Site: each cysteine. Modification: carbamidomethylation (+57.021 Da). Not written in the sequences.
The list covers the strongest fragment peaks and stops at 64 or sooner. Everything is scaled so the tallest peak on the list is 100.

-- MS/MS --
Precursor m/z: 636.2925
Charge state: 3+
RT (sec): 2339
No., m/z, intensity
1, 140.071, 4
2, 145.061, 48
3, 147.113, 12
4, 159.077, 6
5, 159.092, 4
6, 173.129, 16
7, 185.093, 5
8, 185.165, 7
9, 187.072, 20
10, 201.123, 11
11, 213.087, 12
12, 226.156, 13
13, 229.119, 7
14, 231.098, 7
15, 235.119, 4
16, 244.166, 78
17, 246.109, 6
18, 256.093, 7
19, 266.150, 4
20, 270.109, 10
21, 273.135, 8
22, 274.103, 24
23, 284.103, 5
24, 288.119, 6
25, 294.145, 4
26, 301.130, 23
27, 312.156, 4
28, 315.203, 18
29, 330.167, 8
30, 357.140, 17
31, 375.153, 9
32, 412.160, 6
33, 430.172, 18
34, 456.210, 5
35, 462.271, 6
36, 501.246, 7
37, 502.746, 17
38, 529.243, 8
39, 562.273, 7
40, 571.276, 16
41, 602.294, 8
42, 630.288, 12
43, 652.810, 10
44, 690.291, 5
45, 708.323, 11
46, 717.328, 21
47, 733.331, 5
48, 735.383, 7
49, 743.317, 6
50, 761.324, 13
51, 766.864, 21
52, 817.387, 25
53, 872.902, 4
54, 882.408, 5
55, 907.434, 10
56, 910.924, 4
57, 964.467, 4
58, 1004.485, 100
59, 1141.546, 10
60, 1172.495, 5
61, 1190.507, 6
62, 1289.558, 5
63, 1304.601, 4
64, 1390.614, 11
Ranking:
* SGETVEYHPGDSWFAPK	99%
PTMs: none; Formula: C87H119N21O28; Intensity explained: 87%; Bonds covered: 13 of 16; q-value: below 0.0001; Source protein: DUF861 domain-containing protein (GPY51_15605, A0A6L9JRA9); Order not fixed by the main ion series: S1-G2, G10-D11, S12-W13
Annotation: b2 = 145.06 | y1 = 147.11 | int GE-CO = 159.08 | Imm-W = 159.09 | int TV-CO = 173.13 | int GE = 187.07 | int TV = 201.12 | int ET-H2O = 213.09 | y2-H2O = 226.16 | int VE = 229.12 | int ET = 231.10 | int HP = 235.12 | y2 = 244.17 | a3 = 246.11 | b3-H2O = 256.09 | int PGD = 270.11 | int YH-CO = 273.14 | b3 = 274.10 | int GET = 288.12 | int YH = 301.13 | int ETV-H2O = 312.16 | y3 = 315.20 | int ETV = 330.17 | b4-H2O = 357.14 | b4 = 375.15 | int EYH-H2O = 412.16 | int EYH = 430.17 | b5-H2O = 456.21 | y4 = 462.27 | y9++ = 502.75 | int VEYH = 529.24 | y10-H2O++ = 562.27 | y10++ = 571.28 | precursor-H2O+++ = 630.29 | y11++ = 652.81 | int PGDSWF = 690.29 | y12-H2O++ = 708.32 | y12++ = 717.33 | y6 = 735.38 | y13++ = 766.86 | y14++ = 817.39 | y15-H2O++ = 872.90 | y8 = 907.43 | y9 = 1004.49 | y10 = 1141.55 | b11 = 1172.50 | y11 = 1304.60

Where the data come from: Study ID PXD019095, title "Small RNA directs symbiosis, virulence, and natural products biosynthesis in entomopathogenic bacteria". The sample was prepared from Photorhabdus laumondii. Proteins were subjected to digestion with trypsin. Recorded on Q Exactive.